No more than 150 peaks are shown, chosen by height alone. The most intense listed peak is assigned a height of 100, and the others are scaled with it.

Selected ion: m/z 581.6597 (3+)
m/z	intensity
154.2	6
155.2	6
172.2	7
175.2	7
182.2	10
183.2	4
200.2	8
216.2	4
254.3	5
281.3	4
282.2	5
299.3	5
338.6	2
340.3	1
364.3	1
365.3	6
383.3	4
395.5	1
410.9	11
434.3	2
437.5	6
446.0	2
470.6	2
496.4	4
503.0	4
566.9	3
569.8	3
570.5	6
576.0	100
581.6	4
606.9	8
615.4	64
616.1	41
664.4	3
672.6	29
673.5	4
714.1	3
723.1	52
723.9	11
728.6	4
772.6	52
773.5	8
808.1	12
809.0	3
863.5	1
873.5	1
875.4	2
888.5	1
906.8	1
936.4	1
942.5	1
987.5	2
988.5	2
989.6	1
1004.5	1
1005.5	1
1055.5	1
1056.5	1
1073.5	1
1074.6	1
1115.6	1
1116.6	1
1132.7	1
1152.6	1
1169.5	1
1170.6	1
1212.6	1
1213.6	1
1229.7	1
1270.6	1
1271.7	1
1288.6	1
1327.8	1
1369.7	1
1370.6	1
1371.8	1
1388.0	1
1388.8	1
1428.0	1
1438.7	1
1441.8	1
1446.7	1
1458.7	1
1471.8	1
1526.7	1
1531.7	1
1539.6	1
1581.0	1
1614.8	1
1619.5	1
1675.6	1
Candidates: not identified
Observed mass: 1741.957 Da

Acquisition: The proteins were cleaved with trypsin. Spectra were recorded on Orbitrap Fusion using HCD fragmentation. Fragment masses are of low resolution, good to about 0.5 m/z.